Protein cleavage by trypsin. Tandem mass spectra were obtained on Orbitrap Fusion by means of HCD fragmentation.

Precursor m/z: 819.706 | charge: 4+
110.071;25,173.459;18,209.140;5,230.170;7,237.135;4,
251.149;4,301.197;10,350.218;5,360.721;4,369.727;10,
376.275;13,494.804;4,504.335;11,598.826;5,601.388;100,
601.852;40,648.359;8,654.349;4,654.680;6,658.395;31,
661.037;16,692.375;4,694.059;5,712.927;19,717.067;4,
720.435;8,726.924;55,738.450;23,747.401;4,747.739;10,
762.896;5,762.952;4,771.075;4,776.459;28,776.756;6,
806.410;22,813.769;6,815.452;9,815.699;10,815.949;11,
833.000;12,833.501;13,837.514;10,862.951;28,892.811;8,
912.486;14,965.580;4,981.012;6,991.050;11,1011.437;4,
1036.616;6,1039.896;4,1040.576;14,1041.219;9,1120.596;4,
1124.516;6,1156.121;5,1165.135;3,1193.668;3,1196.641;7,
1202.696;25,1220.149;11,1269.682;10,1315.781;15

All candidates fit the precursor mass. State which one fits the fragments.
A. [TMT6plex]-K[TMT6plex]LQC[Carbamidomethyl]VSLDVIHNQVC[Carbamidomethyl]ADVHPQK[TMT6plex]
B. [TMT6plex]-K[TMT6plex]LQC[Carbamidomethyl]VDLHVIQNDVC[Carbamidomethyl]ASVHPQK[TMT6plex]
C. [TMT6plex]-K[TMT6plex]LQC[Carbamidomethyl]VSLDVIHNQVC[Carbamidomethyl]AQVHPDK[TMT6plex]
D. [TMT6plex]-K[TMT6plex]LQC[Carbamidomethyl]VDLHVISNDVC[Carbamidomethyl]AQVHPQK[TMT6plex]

Choose D, [TMT6plex]-K[TMT6plex]LQC[Carbamidomethyl]VDLHVISNDVC[Carbamidomethyl]AQVHPQK[TMT6plex].

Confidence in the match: confident, 99%
Fragment assignments:
601.39 → y3
726.92 → b8 2+
601.85 → b6 2+
658.40 → b7 2+
776.46 → b9 2+
862.95 → y13 2+
110.07 → Imm-H
1202.70 → b6
738.45 → y4
806.41 → y12 2+
661.04 → b13 3+
1315.78 → b7
1040.58 → b14 2+
912.49 → y14 2+
833.50 → b10 2+ isotope
376.28 → y1
833.00 → b10 2+
991.05 → b13 2+
504.34 → y2
1220.15 → b17 2+
815.95 → precursor-NH3 4+ 2nd isotope
815.70 → precursor-NH3 4+ isotope
747.74 → b15 3+ isotope
301.20 → y3 2+
369.73 → y4 2+
1269.68 → b18 2+
837.51 → y5
815.45 → precursor-NH3 4+
720.44 → y4-H2O
648.36 → y9 2+
1196.64 → y8
230.17 → tag ion
813.77 → b17 3+
981.01 → y15 2+
654.68 → y15 3+ isotope
1036.62 → y7
1156.12 → b16 2+
350.22 → internal LHV
209.14 → internal HV-CO
598.83 → y8 2+
762.90 → y11 2+
694.06 → b14 3+
747.40 → b15 3+
1120.60 → b15 2+
494.80 → b4 2+
654.35 → y15 3+
251.15 → internal LH
771.08 → b16 3+
965.58 → y6
237.14 → internal HV